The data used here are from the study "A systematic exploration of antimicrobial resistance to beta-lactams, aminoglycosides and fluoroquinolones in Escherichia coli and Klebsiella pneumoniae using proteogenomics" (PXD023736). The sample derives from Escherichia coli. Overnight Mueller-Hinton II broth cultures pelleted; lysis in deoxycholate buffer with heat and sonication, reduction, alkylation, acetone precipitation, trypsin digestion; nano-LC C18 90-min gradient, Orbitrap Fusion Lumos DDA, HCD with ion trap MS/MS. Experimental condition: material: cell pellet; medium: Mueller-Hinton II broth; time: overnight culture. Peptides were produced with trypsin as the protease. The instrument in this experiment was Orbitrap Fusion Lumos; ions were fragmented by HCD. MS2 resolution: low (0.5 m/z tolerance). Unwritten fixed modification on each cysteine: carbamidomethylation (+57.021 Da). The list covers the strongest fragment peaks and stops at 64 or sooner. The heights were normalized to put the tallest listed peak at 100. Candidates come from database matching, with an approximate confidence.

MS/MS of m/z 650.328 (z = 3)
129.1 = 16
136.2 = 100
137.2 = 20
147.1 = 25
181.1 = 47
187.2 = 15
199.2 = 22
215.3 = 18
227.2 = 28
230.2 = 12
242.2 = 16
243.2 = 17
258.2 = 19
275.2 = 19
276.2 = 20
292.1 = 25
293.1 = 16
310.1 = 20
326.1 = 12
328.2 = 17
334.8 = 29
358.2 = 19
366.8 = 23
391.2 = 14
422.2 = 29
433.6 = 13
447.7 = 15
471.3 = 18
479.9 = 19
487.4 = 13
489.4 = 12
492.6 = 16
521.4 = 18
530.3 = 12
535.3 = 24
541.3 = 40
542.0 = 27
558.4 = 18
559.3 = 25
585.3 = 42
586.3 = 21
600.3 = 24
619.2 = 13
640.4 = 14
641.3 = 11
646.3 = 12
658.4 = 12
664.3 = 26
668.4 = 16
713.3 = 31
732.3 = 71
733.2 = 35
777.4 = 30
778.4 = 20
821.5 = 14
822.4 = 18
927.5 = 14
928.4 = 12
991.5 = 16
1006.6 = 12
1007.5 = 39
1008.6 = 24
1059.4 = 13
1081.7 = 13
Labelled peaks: y1 +K at 147.1, y2 +Q at 275.2, y3 +M(ox) at 422.2, y4 +I at 535.3, y5 +E at 664.3, y6 +L at 777.4, y8 +TL at 991.5, b2 +IE at 243.2, b5 +RGE at 585.3, b6 +M(ox) at 732.3, b6²⁺ at 366.8, b8²⁺ +PE at 479.9, b9 +T at 1059.4, b9²⁺ at 530.3, y2-NH3 at 258.2, y5-H2O at 646.3, b9-H2O²⁺ at 521.4, b5 iso1 at 586.3, b6 iso1 at 733.2
Interpretation: IERGEM(ox)PETLLEIM(ox)QK, 99%
Protein: Universal stress protein D (uspD, P67090); Position in protein: 86-101; Protein's organism: Escherichia coli; Precursor neutral mass: 1947.962 Da